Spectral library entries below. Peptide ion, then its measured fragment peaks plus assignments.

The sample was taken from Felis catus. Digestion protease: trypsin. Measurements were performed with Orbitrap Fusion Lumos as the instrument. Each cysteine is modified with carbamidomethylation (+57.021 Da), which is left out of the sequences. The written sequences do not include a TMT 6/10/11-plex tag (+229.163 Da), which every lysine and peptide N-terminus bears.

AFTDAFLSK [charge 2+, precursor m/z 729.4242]
101.07: 10,
103.66: 5,
110.07: 73,
112.33: 5,
114.24: 7,
120.08: 33 imm. F,
123.91: 6,
136.08: 33,
149.05: 6,
156.54: 6,
159.09: 12,
167.38: 6,
175.12: 12,
175.92: 7,
178.24: 60,
183.15: 14,
185.09: 8,
185.14: 7,
188.16: 10,
208.67: 7,
211.14: 9,
216.91: 8,
230.17: 100 tag ion,
244.17: 8,
248.18: 43,
248.19: 10,
270.44: 9,
273.88: 8,
301.21: 35 b1,
376.28: 56 y1,
420.88: 8,
448.27: 17 b2,
463.31: 30 y2,
472.32: 10,
477.32: 17,
521.27: 9,
576.34: 11,
576.39: 22 y3,
638.67: 12,
641.34: 20,
664.35: 43 b4,
688.92: 9,
690.41: 10,
706.43: 21 y4-17,
720.92: 15 precursor-17^2+,
724.46: 11,
735.39: 11 b5,
794.50: 26 y5,
824.94: 10,
847.44: 13,
854.46: 13 a6,
882.45: 17 b6,
883.45: 29,
910.53: 10,
996.54: 19,
1011.57: 17,
1078.57: 12,
1158.64: 16,
1229.67: 21,
1300.71: 44,
1304.72: 27,
1343.40: 10
Reliability: confident, 99%

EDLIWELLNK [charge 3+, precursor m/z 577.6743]
102.05: 6 imm. E,
110.07: 2,
136.07: 2,
148.21: 2,
148.21: 2,
148.22: 6,
148.23: 7,
148.25: 8,
148.26: 5,
148.27: 2,
159.09: 38 imm. W,
170.06: 5,
176.12: 2,
178.24: 5,
187.09: 5,
199.18: 3,
215.14: 4,
230.16: 2,
230.17: 25 tag ion,
299.10: 8,
316.13: 10 int WE,
330.27: 2,
359.21: 4 b1,
376.28: 27 y1,
386.26: 2,
429.21: 2 int IWE,
430.29: 2,
443.75: 6,
464.27: 2,
473.29: 10 y2-17,
474.24: 23 b2,
489.32: 5,
490.25: 7,
490.32: 76 y2,
501.29: 4,
518.85: 2,
549.29: 4,
549.36: 4,
559.33: 3 a3,
586.32: 3,
586.37: 3 y3-17,
587.32: 44 b3,
602.40: 2,
603.40: 46 y3,
672.41: 10 a4,
699.41: 7,
700.41: 100 b4,
716.49: 17 y4,
755.57: 2,
769.43: 4,
827.52: 4 y5-18,
842.49: 3,
845.53: 5 y5,
856.53: 4,
858.49: 9 a5,
886.48: 31 b5,
928.55: 3,
987.54: 3 a6,
1014.52: 3,
1015.53: 54 b6,
1031.60: 2 y6,
1127.63: 2,
1128.61: 10 b7,
1445.04: 2
Reliability: confident, 99%

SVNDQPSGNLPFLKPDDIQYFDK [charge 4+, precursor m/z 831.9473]
110.07: 23,
120.08: 16 imm. F,
136.08: 9 imm. Y,
159.09: 7,
178.24: 18,
207.12: 8,
230.17: 62 tag ion,
235.12: 14,
248.18: 9,
328.16: 7,
356.16: 20 int PSGN,
376.28: 63 y1,
416.27: 10 b2,
420.27: 9,
447.31: 9,
468.80: 11,
469.24: 7 int PSGNL,
475.34: 30,
491.30: 15 y2,
530.31: 12 b3,
578.27: 7,
588.43: 30,
600.35: 9,
620.34: 12,
621.27: 9,
621.32: 17,
638.37: 18 y3,
645.34: 41 b4,
662.37: 7,
668.37: 8,
702.47: 49,
713.43: 9,
715.47: 14 int PFLK,
745.40: 10 a5,
773.40: 69 b5,
801.43: 15 y4,
805.41: 7,
817.44: 15,
824.39: 7,
826.11: 15,
829.35: 9,
837.34: 12,
839.54: 9,
851.44: 12,
862.35: 7,
863.45: 10,
863.97: 11 y10^2+,
884.75: 7,
885.08: 17,
929.50: 8 y5,
947.99: 7,
952.37: 87,
955.12: 7,
1006.04: 7,
1042.57: 100 y6,
1067.49: 11,
1070.06: 11,
1095.10: 7,
1128.55: 20 b9,
1134.57: 11,
1157.60: 8 y7,
1160.61: 8,
1168.60: 18,
1369.68: 18 y9
Reliability: confident, 99%